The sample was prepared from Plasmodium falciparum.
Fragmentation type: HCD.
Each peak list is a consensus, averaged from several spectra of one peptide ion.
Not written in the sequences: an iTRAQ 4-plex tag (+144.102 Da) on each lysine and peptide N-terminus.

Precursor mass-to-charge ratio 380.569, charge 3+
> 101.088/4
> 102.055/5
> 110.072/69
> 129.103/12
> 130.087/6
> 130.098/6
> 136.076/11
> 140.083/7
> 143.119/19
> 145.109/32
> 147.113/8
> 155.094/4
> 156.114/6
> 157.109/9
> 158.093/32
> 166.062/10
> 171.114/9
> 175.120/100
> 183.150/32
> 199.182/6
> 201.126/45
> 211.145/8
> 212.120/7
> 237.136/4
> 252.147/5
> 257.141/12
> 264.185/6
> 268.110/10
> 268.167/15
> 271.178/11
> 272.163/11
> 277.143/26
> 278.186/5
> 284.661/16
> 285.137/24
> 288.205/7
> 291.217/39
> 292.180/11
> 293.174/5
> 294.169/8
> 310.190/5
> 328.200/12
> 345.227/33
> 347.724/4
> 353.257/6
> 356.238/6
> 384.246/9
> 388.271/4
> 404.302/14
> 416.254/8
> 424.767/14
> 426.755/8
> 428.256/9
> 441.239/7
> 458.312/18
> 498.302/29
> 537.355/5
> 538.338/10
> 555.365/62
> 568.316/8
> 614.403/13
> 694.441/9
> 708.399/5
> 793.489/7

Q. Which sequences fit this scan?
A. FHRPIGLR 99%

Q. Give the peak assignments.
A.
175.120 → y1 +R
288.205 → y2 +L
345.227 → y3 +G
458.312 → y4 +I
555.365 → y5 +P
278.186 → y5^2
356.238 → y6^2 +R
424.767 → y7^2 +H
292.180 → b1 +F
293.174 → b3^2 +HR
426.755 → b6^2 +PIG
157.109 → y1-H2O
158.093 → y1-NH3
271.178 → y2-NH3
328.200 → y3-NH3
538.338 → y5-NH3
694.441 → y6-NH3
347.724 → y6-NH3^2
416.254 → y7-NH3^2
568.316 → b3-NH3
284.661 → b3-NH3^2
264.185 → a1
143.119 → internal-IG-CO
171.114 → internal-IG
183.150 → internal-PI-CO
211.145 → internal-PI
268.167 → internal-PIG
294.169 → internal-HR
110.072 → imm H
145.109 → tag ion